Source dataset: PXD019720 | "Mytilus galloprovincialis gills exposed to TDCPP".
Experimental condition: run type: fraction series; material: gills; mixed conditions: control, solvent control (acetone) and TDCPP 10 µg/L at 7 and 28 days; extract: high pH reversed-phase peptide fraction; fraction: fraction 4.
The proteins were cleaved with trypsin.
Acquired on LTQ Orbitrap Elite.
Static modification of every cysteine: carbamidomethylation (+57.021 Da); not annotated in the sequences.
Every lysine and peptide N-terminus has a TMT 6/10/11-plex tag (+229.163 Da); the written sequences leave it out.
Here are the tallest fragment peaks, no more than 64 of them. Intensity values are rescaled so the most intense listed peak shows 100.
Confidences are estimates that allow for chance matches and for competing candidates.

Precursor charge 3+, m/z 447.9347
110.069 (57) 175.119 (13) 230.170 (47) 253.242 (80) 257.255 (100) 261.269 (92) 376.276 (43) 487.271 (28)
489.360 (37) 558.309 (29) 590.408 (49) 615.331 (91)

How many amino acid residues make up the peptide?
The peptide has 8 residues.

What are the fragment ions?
{"y1 +K": 376.28, "y2 +L": 489.36, "y3 +T": 590.41, "b2 +EQ": 487.27, "b3 +A": 558.31, "b4 +G": 615.33, "imm H": 110.07, "tag ion": 230.17}

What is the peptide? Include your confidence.
  EQAGHTLK (prob. 99%)

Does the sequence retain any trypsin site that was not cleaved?
The peptide contains none.

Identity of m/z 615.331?
m/z 615.331 is due to b4, that is, the first 4 residues (EQAG), charge 1+.

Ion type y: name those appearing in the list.
y1, y2 and y3.